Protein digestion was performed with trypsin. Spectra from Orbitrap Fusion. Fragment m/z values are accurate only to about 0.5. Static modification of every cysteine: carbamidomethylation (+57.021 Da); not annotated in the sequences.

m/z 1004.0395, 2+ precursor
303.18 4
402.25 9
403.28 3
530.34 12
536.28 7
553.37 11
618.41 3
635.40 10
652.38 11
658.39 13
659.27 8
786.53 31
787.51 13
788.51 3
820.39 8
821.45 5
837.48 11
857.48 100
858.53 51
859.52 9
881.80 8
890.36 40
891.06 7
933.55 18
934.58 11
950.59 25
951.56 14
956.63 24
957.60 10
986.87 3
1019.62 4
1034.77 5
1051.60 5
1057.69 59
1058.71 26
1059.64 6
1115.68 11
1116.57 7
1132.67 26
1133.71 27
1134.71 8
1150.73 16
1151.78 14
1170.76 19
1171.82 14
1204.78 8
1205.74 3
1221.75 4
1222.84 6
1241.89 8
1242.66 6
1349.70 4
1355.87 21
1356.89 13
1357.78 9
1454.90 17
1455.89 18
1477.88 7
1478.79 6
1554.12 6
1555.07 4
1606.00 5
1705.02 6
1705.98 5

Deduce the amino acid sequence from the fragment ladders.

The precursor sits at m/z 1004.0395 with charge 2+, so the neutral mass is 2006.064 Da.

y-ion ladder, read starting at the C-terminus, from H2O plus a proton (19.018):
y2 303.18: +284.16 = tentatively F + H, or H + M(+15.99), or K/Q + R, order unknown
y3 402.25: +99.07 = V
y4 530.34: +128.09 = K/Q
y5 658.39: +128.05 = K/Q
y6 786.53: +128.14 = K/Q
y7 857.48: +70.95 = A
y8 956.63: +99.15 = V
y9 1057.69: +101.06 = T
y10 1170.76: +113.07 = L/I
y11 1241.89: +71.13 = A
y12 1355.87: +113.98 = N
y13 1454.90: +99.03 = V
Gap between the last y ion and the whole peptide (MH+): 552.17 = an unresolved gap

Start at 1.007 (a proton) and follow the b series from the N-terminus:
b? 553.37: +552.36 = an unresolved gap
b? 652.38: +99.01 = V
b? 837.48: +185.10 = tentatively A + N, or G + K/Q, order unknown
b? 950.59: +113.11 = L/I
b? 1051.60: +101.01 = T
b? 1150.73: +99.13 = V
b? 1221.75: +71.02 = A
b? 1349.70: +127.95 = K/Q
b? 1477.88: +128.18 = K/Q
b? 1606.00: +128.12 = K/Q
b? 1705.02: +99.02 = V
Delta (MH+ - H2O - last b): 284.04 = tentatively F + H, or H + M(+15.99), or K/Q + R, order unknown

These steps get as far as [552.36]VNALTVA(K/Q)(K/Q)(K/Q)V[284.16], leaving the gaps open. L stands for leucine or isoleucine, which have the same mass.

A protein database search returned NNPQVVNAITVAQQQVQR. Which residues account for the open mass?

The gap of 552.36 is NNPQV, calculated 552.266.
The gap of 284.16 is QR, calculated 284.160.
Whole peptide: calculated 2006.066 Da, measured 2006.064.

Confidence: almost certain
What each peak is:
y2+ 303.18
y3+ 402.25
y3+ M+1 403.28
y4+ 530.34
b5-NH3+ 536.28
b5+ 553.37
b6-NH3+ 635.40
b6+ 652.38
y5+ 658.39
y6+ 786.53
y6+ M+1 787.51
b8-NH3+ 820.39
b8-NH3+ M+1 821.45
b8+ 837.48
y7+ 857.48
y7+ M+1 858.53
y16++ 890.36
b9-NH3+ 933.55
b9-NH3+ M+1 934.58
b9+ 950.59
b9+ M+1 951.56
y8+ 956.63
y8+ M+1 957.60
b10+ 1051.60
y9+ 1057.69
y9+ M+1 1058.71
b11-H2O+ 1132.67
b11-NH3+ 1133.71
b11-NH3+ M+1 1134.71
b11+ 1150.73
b11+ M+1 1151.78
y10+ 1170.76
y10+ M+1 1171.82
b12-NH3+ 1204.78
b12-NH3+ M+1 1205.74
b12+ 1221.75
y11+ 1241.89
b13+ 1349.70
y12+ 1355.87
y12+ M+1 1356.89
y13+ 1454.90
y13+ M+1 1455.89
b14+ 1477.88
b14+ M+1 1478.79
b15+ 1606.00
b16+ 1705.02
b16+ M+1 1705.98